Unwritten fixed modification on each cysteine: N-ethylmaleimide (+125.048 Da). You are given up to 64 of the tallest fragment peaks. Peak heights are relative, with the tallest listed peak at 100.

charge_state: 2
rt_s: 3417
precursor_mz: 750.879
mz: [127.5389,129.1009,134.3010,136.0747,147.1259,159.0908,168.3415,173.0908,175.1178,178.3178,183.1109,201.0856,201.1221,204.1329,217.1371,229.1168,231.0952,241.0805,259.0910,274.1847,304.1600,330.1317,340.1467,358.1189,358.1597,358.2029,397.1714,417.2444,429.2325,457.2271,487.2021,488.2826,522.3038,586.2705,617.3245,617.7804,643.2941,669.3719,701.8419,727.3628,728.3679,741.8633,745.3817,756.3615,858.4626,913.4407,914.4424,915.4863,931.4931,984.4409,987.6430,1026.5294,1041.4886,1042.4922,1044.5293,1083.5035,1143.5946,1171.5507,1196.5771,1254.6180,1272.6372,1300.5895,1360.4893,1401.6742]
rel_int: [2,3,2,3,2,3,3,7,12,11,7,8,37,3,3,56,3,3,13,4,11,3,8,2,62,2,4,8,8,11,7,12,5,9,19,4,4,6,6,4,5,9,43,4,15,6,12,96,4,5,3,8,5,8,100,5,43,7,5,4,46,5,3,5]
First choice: VEEVEGLQEAIER
Assignment confidence: very strong
Modifications: none | Chemical formula: C63H105N17O25 | Explained intensity: 79% | Backbone bonds with an ion: 12 of 12 | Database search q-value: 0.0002 | Protein match: Phosphomevalonate kinase (FGENESH: predicted gene_1.296, A0A0K3C7I9)
Peak annotations: y9 = 1044.5293 | y8 = 915.4863 | b3 = 358.1597 | b2 = 229.1168 | y11 = 1272.6372 | y10 = 1143.5946 | y6 = 745.3817 | a2 = 201.1221 | y5 = 617.3245 | y7 = 858.4626 | internal-EE = 259.0910 | y1 = 175.1178 | y4 = 488.2826 | y2 = 304.1600 | b4 = 457.2271 | b5 = 586.2705 | y3 = 417.2444 | a4 = 429.2325 | b3-18 = 340.1467 | internal-EA = 201.0856 | internal-EEVE = 487.2021 | internal-EA-28 = 173.0908 | y12 = 1401.6742 | y6-18 = 727.3628 | y11-18 = 1254.6180 | b6 = 643.2941 | internal-EE-18 = 241.0805 | internal-EE-28 = 231.0952

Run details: Species listed for the study: Yarrowia lipolytica and Rhodotorula toruloides. Sample conditions: strain: IFO0880; material: cells; method: label-free data-dependent acquisition, Orbitrap Fusion Lumos. Digested with trypsin. Fragmentation mode: HCD.